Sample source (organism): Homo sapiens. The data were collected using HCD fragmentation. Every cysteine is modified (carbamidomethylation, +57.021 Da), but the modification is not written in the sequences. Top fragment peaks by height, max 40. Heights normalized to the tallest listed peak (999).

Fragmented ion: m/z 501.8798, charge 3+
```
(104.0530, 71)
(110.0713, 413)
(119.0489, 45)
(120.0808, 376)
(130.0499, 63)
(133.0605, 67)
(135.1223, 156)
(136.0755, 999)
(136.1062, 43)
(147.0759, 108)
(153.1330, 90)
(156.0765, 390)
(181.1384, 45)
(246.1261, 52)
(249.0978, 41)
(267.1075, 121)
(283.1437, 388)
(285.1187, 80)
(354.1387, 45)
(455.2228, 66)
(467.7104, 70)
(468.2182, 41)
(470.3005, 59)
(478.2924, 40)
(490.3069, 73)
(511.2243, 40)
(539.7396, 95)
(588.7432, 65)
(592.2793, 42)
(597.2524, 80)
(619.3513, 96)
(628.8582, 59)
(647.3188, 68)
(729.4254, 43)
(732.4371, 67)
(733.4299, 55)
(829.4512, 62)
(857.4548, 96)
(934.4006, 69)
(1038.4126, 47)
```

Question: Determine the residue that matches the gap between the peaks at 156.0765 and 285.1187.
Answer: The spacing comes out at 129.0422. That corresponds to glutamate (E), residue mass 129.0426.

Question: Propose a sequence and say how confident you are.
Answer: YFDGSGGNNHAVEH, 0.99

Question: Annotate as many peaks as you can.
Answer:
imm(Y) 136.0755
imm(H) 110.0713
y1 156.0765
a2 283.1437
imm(F) 120.0808
y2-H2O 267.1075
y11++ 539.7396
y12++ 597.2524
y2 285.1187
y9++ 467.7104
y9 934.4006
y4 455.2228
y12-NH3++ 588.7432
y5 592.2793
y10++ 511.2243